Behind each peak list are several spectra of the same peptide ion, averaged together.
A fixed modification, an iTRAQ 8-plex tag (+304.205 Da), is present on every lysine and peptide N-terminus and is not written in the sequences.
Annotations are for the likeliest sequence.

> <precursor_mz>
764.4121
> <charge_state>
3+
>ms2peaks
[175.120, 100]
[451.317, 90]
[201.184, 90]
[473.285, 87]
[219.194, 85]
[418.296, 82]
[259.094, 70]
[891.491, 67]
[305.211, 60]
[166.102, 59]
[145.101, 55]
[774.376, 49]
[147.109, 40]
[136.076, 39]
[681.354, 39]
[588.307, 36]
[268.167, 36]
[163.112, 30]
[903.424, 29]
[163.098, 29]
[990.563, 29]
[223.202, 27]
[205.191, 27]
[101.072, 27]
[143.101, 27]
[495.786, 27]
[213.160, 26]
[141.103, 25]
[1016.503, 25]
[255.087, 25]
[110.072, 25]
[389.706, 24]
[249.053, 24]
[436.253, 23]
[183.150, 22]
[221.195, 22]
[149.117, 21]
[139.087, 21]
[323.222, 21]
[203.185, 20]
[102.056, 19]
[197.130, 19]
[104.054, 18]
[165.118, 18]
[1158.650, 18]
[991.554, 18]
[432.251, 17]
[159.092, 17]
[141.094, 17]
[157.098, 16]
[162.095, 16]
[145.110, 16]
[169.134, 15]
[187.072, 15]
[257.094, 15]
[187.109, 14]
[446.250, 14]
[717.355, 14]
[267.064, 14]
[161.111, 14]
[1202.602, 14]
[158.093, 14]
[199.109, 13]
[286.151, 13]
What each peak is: y1 +R at 175.120, y4 +AVQ at 473.285, y5 +N[Deamidated] at 588.307, y6 +E at 717.355, y7 +G at 774.376, y8 +E at 903.424, y9 +L at 1016.503, y11 +SV at 1202.602, b1 +M at 436.253, b4 +TSG at 681.354, b6 +PI at 891.491, b7 +V at 990.563, y1-17 at 158.093, y2-17 at 286.151, b9-18 at 1158.650, int GPI at 268.167, immonium Q at 101.072, immonium E at 102.056, immonium M at 104.054, intact tag at 305.211, b7 13C at 991.554
Potential peptides:
- MTSGPIVVSVLEGEN[Deamidated]AVQR: 0.99
Modifications: deamidation on N15
Formula: C91[13C]7H167N26[15N]O33S
Calculated mass: 2290.2146 Da
Explained intensity: 36%
Cleavages seen: 12 of 18
Source protein: Nucleoside diphosphate kinase (ndk, P0A763)
Protein positions: 67-85

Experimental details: The sample under study is from Escherichia coli. The technique used to fragment the peptides was HCD.